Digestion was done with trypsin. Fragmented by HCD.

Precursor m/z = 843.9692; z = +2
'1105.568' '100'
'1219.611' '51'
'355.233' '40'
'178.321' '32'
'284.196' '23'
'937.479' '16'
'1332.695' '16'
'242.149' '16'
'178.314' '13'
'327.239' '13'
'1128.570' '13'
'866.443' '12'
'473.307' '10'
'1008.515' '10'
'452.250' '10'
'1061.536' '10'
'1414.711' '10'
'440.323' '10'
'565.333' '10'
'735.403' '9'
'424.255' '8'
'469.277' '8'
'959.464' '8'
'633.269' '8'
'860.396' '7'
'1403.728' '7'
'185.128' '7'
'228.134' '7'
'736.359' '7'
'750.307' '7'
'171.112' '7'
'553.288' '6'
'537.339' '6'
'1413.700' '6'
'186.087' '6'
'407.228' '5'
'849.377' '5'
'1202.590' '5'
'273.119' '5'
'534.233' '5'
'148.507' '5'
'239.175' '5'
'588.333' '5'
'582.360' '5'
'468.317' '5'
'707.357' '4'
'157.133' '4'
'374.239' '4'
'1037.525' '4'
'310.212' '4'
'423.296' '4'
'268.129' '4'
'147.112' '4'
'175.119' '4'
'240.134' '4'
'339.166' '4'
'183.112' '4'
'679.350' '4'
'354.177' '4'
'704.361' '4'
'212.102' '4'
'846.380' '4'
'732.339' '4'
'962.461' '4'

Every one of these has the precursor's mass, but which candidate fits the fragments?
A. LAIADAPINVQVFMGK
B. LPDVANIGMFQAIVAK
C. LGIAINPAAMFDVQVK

C - LGIAINPAAMFDVQVK.

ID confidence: 0.99
Peak identities: 147.112 -> y1, 374.239 -> y3, 473.307 -> y4, 588.333 -> y5, 735.403 -> y6, 866.443 -> y7, 937.479 -> y8, 1008.515 -> y9, 1105.568 -> y10, 553.288 -> y10^2+, 1219.611 -> y11, 1332.695 -> y12, 1403.728 -> y13, 171.112 -> b2, 284.196 -> b3, 355.233 -> b4, 468.317 -> b5, 582.360 -> b6, 1202.590 -> y11-NH3, 565.333 -> b6-NH3, 327.239 -> a4, 440.323 -> a5, 157.133 -> internal IA-CO, 185.128 -> internal IA, 212.102 -> internal NP, 228.134 -> internal IN, 240.134 -> internal PAA, 242.149 -> internal GIA, 354.177 -> internal NPAA, 633.269 -> internal PAAMFD